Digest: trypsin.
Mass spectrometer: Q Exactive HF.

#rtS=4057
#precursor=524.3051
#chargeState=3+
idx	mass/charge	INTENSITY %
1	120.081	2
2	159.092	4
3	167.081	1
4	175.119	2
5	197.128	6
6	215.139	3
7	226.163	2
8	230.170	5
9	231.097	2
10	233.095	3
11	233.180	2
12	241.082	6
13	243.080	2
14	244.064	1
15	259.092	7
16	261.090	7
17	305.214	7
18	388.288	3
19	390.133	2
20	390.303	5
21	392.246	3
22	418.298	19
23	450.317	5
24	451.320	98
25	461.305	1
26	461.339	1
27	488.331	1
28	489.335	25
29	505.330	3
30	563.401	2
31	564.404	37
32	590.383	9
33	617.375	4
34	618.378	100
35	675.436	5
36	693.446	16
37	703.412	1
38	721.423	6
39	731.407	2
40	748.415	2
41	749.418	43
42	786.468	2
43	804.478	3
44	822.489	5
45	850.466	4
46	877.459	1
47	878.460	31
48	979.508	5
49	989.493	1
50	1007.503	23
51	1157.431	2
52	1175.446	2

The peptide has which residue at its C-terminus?
K (lysine).

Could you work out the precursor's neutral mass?
1569.893 Da, calculated as (m/z − 1.00728) × 3.

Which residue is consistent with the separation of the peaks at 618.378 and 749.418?
Measured gap 131.040 versus residue mass 131.040: a match to methionine (M).

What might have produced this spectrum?
(tmtpro)-LAEMEEIK(tmtpro) - very high, 99%

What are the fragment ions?
y(1) 2+	226.163
int(EE-CO)	231.097
int(EM-CO)	233.095
int(EE-H2O)	241.082
int(EM-H2O)	243.080
int(EE)	259.092
int(EM)	261.090
intact tag	305.214
int(EME)	390.133
a(1)	390.303
b(1)	418.298
y(1)	451.320
a(2)	461.339
b(2)	489.335
y(2)	564.404
a(3)	590.383
b(3)	618.378
y(3)-H2O	675.436
y(3)	693.446
a(4)	721.423
b(4)-H2O	731.407
b(4)	749.418
y(4)-H2O	804.478
y(4)	822.489
a(5)	850.466
b(5)	878.460
a(6)	979.508
b(6)-H2O	989.493
b(6)	1007.503

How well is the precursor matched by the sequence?
Computed m/z 524.3051, giving +0.1 ppm error.

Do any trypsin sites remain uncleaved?
No.

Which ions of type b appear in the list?
b1, b2, b3, b4, b5 and b6.

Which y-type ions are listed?
y1, y2, y3 and y4.